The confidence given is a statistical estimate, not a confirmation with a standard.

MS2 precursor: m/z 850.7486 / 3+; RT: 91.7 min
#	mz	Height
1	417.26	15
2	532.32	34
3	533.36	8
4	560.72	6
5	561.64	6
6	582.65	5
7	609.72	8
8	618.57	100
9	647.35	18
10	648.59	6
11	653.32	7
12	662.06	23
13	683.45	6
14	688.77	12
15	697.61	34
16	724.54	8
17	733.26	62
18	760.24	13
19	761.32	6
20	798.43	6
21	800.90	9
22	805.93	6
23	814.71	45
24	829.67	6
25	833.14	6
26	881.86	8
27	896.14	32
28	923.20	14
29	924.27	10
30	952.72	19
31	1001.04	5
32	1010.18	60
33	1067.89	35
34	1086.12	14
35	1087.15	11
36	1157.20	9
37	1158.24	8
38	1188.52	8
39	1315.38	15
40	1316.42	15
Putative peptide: [TMT6plex]-SREYQLNDSAAYYLN[Deamidated]DLER
Match probability: 0.99
Modified residues: a TMT 6/10/11-plex tag on the N-terminus and deamidation on N15; Chemical formula: C108[13C]4H169N28[15N]O39; Monoisotopic mass: 2549.2237 Da; Share of listed intensity explained: 89%; Cleavages seen: 12 of 18; Protein match: Guanine nucleotide-binding protein G(i) subunit alpha-2 (GNAI2, P04899); Protein positions: 144-162; Taxon: Homo sapiens
Assignments:
417.26,y3+ +LER
532.32,y4+ +D
647.35,y5+ +N[Deamidated]
760.24,y6+ +L
923.20,y7+ +Y
1086.12,y8+ +Y
1157.20,y9+ +A
1315.38,y11+ +SA
829.67,y14++ +LND
560.72,b7++
618.57,b8++ +D
662.06,b9++ +S
697.61,b10++ +A
733.26,b11++ +A
814.71,b12++ +Y
896.14,b13++ +Y
952.72,b14++ +L
1010.18,b15++ +N[Deamidated]
1067.89,b16++ +D
1188.52,b18++ +LE
1001.04,b15-H2O++
688.77,b10-NH3++ or b10-H2O++
533.36,y4+ M+1
761.32,y6+ M+1
924.27,y7+ M+1
1087.15,y8+ M+1
1158.24,y9+ M+1
1316.42,y11+ M+1

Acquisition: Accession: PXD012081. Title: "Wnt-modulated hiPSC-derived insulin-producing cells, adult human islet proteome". The biological source of the sample is Homo sapiens. Experimental condition: run type: fraction series; material: hiPSC-derived pancreatic endocrine cells and adult pancreatic islets (mixed in TMT pool); extract: basic pH reversed-phase peptide fraction. Protease: trypsin. The peptide ions were fragmented by CID; the mass spectrometer was Orbitrap Fusion. Fragment m/z values are accurate only to about 0.5.